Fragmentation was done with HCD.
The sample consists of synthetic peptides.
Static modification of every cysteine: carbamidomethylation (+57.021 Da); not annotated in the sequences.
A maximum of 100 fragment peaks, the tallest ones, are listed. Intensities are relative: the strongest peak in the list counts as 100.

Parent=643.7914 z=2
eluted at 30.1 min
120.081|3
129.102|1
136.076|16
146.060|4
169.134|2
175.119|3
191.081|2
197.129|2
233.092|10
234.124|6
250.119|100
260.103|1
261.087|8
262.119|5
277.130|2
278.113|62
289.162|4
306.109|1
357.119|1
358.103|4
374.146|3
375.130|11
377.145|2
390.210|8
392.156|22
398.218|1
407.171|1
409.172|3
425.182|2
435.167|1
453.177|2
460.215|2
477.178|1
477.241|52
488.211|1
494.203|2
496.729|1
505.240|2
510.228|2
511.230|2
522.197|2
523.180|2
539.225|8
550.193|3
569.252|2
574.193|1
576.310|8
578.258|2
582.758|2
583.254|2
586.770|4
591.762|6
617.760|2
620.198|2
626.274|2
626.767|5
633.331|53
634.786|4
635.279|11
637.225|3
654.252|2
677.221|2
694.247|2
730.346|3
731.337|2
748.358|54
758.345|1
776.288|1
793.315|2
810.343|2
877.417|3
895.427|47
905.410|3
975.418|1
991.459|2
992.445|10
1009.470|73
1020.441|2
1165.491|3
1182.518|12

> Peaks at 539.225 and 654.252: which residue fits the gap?
They sit 115.027 apart, and that matches aspartate (D) (residue mass 115.027).

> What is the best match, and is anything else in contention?
1) NYNFDGVSTNR (almost certain, 99%)

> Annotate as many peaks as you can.
120.08	imm F
136.08	imm Y
175.12	y1+
234.12	NF-CO internal
250.12	a2+
260.10	b2-H2O+
261.09	b2-NH3+
262.12	NF internal
278.11	b2+
289.16	y2+
374.15	b3-H2O+
375.13	b3-NH3+
377.15	NFD internal
390.21	y3+
392.16	b3+
425.18	YNF internal
460.22	y4-NH3+
477.24	y4+
496.73	y9-NH3++
505.24	y9++
511.23	a4+
522.20	b4-NH3+
539.23	b4+
576.31	y5+
578.26	y10-NH3++
586.77	y10++
633.33	y6+
634.79	precursor-H2O++
635.28	precursor-NH3++
637.23	b5-NH3+
654.25	b5+
694.25	b6-NH3+
730.35	y7-H2O+
731.34	y7-NH3+
748.36	y7+
793.32	b7-NH3+
810.34	b7+
877.42	y8-H2O+
895.43	y8+
991.46	y9-H2O+
992.45	y9-NH3+
1009.47	y9+

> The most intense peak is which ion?
m/z 250.119 represents a2+, namely the first 2 residues (NY), charge 1+, minus CO.

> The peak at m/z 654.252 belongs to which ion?
m/z 654.252 is identified as b5+, representing the first 5 residues (NYNFD), charge 1+.